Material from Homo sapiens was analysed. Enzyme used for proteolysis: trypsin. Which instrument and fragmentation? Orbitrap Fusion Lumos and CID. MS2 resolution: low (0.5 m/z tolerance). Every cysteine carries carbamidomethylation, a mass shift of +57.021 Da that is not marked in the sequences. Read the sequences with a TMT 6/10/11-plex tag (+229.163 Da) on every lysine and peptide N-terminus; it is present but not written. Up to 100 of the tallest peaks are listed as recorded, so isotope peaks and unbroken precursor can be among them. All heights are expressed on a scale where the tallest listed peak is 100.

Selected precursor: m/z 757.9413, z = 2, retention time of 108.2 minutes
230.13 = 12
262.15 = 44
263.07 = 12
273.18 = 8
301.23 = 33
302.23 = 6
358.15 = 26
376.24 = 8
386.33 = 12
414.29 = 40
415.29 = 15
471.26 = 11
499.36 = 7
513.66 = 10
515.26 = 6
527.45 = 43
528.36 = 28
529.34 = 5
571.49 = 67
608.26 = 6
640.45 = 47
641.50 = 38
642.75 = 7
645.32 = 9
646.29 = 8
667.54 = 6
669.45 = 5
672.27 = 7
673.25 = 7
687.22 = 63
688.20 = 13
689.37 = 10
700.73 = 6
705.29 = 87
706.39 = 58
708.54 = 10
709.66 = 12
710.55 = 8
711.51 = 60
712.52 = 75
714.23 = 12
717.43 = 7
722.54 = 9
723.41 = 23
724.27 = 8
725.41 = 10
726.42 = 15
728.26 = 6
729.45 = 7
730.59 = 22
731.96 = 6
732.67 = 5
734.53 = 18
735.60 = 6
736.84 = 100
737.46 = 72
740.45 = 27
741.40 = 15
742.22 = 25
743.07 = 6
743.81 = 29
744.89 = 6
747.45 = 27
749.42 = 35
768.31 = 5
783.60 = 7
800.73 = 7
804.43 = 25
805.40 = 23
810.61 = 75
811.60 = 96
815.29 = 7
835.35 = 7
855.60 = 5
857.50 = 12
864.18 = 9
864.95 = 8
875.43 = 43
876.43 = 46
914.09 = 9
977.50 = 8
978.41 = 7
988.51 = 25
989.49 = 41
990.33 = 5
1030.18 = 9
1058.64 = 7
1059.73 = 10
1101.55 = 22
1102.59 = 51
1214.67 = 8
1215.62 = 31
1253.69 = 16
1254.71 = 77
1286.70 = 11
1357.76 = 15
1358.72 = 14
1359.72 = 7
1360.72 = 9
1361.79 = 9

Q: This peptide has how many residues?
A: Residue count: 13.

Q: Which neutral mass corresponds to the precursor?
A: A neutral mass of 1513.868 Da follows from (m/z − 1.00728) × 2.

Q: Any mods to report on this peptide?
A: No, none.

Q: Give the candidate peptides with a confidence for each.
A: AILLAVPGSSDSR, confident, 99%

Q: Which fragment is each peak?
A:
- y2, 262.15
- a1, 273.18
- b1, 301.23
- a2, 386.33
- b2, 414.29
- b2 isotope, 415.29
- a3, 499.36
- b3, 527.45
- y6, 608.26
- b4, 640.45
- y7, 705.29
- b5, 711.51
- p-H2O++, 749.42
- y8, 804.43
- b6, 810.61
- y9, 875.43
- y10, 988.51
- y11, 1101.55
- y12, 1214.67
- b11, 1253.69

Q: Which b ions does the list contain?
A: b1, b2, b3, b4, b5, b6 and b11.

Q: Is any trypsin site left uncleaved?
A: The peptide contains none.

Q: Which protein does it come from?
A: RNA-binding protein 15 (RBM15, Q96T37), residues 858 to 870.

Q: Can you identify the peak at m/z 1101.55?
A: It is y11 at m/z 1101.55: the last 11 residues (LLAVPGSSDSR), charge 1+.